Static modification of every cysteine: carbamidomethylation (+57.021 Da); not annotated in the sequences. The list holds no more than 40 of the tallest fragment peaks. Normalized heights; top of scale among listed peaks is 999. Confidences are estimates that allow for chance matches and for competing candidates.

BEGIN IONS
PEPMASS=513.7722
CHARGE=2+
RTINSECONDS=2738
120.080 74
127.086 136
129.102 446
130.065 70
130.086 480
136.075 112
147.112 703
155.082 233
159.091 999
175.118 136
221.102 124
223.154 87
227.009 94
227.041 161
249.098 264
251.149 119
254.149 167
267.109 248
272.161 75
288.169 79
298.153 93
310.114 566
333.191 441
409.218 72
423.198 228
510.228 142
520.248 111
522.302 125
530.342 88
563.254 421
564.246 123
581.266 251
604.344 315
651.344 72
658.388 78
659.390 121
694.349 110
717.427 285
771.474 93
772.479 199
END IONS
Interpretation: (carb)-EHLSALWK
Match probability: 0.90
Molecular formula: C47H71N13O13
Calculated monoisotopic mass: 1025.5294 Da
Error: +0.4 ppm
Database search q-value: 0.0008
From protein: DNA-directed RNA polymerase I subunit RPA1 (POLR1A, O95602)
Location: 263-270
Taxon: Homo sapiens
Neutral mass: 1025.530 Da
Peaks accounted for:
mz,ion
147.112,y1
333.191,y2
604.344,y5
717.427,y6
310.114,b2
423.198,b3
510.228,b4
581.266,b5
694.349,b6
129.102,y1-18
130.086,y1-17
563.254,b5-18
223.154,int(HL-28)
251.149,int(HL)
254.149,int(LSA-18)
272.161,int(LSA)
409.218,int(HLSA)
159.091,Imm-W

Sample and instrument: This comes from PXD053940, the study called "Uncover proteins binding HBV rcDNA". Source organism: Homo sapiens. Biotinylated HBV rcDNA on streptavidin magnetic beads incubated 5 min with HepG2-NTCP-K7 extract; washed, proteins eluted in 8 M urea, digested; LC-MS/MS on Orbitrap Exploris 480. Experimental condition: strain: HepG2-NTCP-K7; material: cell extract; time: 5 min; extract: streptavidin bead pull-down, urea elution. Digestion: trypsin. Measured on Orbitrap Exploris 480 (HCD).